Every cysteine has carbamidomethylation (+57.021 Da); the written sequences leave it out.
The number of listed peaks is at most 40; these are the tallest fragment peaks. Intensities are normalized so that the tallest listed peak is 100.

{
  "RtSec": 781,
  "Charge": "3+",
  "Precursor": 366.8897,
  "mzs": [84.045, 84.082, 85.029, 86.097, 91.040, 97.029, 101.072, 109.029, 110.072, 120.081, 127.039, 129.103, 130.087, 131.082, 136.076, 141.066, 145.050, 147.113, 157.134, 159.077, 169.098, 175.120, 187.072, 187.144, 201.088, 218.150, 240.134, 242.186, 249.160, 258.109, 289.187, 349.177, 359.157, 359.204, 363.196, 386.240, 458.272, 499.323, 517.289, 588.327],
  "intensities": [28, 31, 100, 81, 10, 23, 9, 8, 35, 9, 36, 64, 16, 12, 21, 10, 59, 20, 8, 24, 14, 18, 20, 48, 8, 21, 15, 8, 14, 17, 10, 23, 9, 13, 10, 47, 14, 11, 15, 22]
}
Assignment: TGEALKIPAAK (99%)
Modified residues: none
Precursor mass error: +2.6 ppm
Share of listed intensity explained: 43%
Bond coverage: 7 of 10
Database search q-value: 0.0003
Protein match: HU, DNA-binding transcriptional regulator, beta subunit (hupB, A0A0K2G735)
Taxon: Nitrospira moscoviensis
Neutral mass: 1097.647 Da
Residues the ladder does not order: T1-G2, E3-A4, L5-K6
Marked peaks: E-H2O immonium = 84.045, K-NH3 immonium = 84.082, L/I immonium = 86.097, y1-H2O = 129.103, y1-NH3 = 130.087, a2 = 131.082, b2-H2O = 141.066, y1 = 147.113, b2 = 159.077, y2 = 218.150, internal PAA = 240.134, internal GEA = 258.109, y3 = 289.187, b4 = 359.157, y4 = 386.240, y5 = 499.323

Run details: The specimen is from Nitrospira moscoviensis. Experimental condition: strain: M-1; genome: NZ_CP011801.1; material: cells; medium: NOB mineral salts medium with nitrite; setting: membrane bioreactor, steady state; extract: membrane protein fraction (DDM solubilised). The protein sample was treated with trypsin for digestion. The instrument in this experiment was Q Exactive.